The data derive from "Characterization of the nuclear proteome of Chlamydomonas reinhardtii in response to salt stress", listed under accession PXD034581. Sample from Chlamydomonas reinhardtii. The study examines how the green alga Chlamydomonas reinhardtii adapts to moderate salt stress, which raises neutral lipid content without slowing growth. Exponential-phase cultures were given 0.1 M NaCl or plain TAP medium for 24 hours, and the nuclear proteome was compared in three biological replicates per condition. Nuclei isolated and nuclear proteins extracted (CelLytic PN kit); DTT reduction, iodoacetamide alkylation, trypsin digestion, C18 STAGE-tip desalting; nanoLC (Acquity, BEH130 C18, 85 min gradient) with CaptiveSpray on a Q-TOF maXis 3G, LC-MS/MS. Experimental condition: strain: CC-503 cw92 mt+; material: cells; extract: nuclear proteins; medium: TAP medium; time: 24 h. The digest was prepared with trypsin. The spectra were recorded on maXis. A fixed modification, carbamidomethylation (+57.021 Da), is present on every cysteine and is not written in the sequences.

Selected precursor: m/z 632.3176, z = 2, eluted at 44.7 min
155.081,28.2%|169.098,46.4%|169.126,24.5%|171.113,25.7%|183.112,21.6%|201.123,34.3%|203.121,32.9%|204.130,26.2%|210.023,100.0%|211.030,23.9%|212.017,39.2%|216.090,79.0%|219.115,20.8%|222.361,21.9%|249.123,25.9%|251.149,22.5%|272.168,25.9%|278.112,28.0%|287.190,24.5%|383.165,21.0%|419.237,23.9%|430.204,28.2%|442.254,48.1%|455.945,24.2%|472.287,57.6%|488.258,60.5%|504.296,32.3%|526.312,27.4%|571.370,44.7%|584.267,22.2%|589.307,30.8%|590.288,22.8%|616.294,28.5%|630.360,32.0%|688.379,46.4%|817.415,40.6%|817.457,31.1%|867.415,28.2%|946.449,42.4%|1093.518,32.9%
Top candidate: VAFEEVTAQNR (very strong)
Elemental formula: C54H86N16O19 | Intensity explained: 20% | Bonds covered: 6 of 10 | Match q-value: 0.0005 | Protein: Uncharacterized protein (CHLRE_12g547651v5, A0A2K3D6F9) | Taxon: Chlamydomonas reinhardtii | Neutral mass: 1262.621 Da | Residues the ladder does not order: V1-A2, A8-R11
Marked peaks: 488.26 [y4+], 688.38 [y6+], 946.45 [y8+], 817.42 [y7+], 1093.52 [y9+], 589.31 [y5+], 171.11 [b2+]